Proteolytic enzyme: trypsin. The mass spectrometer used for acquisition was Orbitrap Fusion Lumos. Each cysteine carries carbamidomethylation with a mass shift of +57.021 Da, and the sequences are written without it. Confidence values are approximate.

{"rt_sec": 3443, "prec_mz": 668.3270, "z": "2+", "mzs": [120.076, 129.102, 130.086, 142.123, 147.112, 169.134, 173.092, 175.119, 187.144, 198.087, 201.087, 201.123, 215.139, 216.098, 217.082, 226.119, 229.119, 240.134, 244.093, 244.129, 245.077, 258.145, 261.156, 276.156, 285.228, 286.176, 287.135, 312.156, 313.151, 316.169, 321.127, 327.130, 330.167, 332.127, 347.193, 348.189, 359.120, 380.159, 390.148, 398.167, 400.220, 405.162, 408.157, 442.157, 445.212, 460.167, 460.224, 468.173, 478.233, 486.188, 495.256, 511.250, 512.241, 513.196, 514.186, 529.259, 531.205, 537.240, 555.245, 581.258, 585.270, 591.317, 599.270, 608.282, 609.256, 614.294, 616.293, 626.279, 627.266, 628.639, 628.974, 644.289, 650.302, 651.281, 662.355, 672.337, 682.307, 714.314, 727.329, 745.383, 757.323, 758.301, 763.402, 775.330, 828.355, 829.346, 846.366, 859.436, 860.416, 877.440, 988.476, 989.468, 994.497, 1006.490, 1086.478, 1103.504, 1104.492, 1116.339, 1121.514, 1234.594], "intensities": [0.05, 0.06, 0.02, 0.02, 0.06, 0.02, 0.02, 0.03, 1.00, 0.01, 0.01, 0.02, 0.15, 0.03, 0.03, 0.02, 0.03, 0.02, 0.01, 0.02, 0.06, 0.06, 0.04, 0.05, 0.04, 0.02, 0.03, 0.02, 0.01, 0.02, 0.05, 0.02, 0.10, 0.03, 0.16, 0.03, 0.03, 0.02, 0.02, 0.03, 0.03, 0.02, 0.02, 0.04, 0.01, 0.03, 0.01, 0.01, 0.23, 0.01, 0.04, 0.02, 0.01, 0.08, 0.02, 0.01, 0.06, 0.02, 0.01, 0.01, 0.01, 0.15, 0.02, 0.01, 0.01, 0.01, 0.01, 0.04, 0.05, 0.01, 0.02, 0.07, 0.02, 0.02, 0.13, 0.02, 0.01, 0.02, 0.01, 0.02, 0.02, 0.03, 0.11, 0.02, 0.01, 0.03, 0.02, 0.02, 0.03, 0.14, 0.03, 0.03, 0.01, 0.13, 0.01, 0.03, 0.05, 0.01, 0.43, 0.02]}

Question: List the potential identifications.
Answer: TLDENTALMAEK (confident, 99%)

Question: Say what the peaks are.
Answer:
| m/z | ion |
|---|---|
| 147.112 | y1 |
| 276.156 | y2 |
| 347.193 | y3 |
| 478.233 | y4 |
| 591.317 | y5 |
| 662.355 | y6 |
| 763.402 | y7 |
| 877.440 | y8 |
| 1006.490 | y9 |
| 1121.514 | y10 |
| 1234.594 | y11 |
| 215.139 | b2 |
| 330.167 | b3 |
| 989.468 | b9 |
| 129.102 | y1-H2O |
| 130.086 | y1-NH3 |
| 258.145 | y2-H2O |
| 460.224 | y4-H2O |
| 859.436 | y8-H2O |
| 860.416 | y8-NH3 |
| 988.476 | y9-H2O |
| 1103.504 | y10-H2O |
| 1104.492 | y10-NH3 |
| 312.156 | b3-H2O |
| 555.245 | b5-H2O |
| 727.329 | b7-H2O |
| 187.144 | a2 |
| 173.092 | internal-TA |
| 198.087 | internal-NT-H2O |
| 201.087 | internal-AE |
| 201.123 | internal-LD-CO |
| 216.098 | internal-NT |
| 217.082 | internal-DE-CO |
| 229.119 | internal-LD |
| 244.093 | internal-EN |
| 245.077 | internal-DE |
| 286.176 | internal-TAL |
| 287.135 | internal-NTA |
| 316.169 | internal-ALM |
| 332.127 | internal-MAE |
| 359.120 | internal-DEN |
| 400.220 | internal-NTAL |
| 445.212 | internal-LMAE |
| 460.167 | internal-DENT |

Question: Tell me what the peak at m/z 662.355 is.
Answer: m/z 662.355 corresponds to y6, i.e. the last 6 residues (ALMAEK), charge 1+.

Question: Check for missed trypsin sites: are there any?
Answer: The peptide contains none.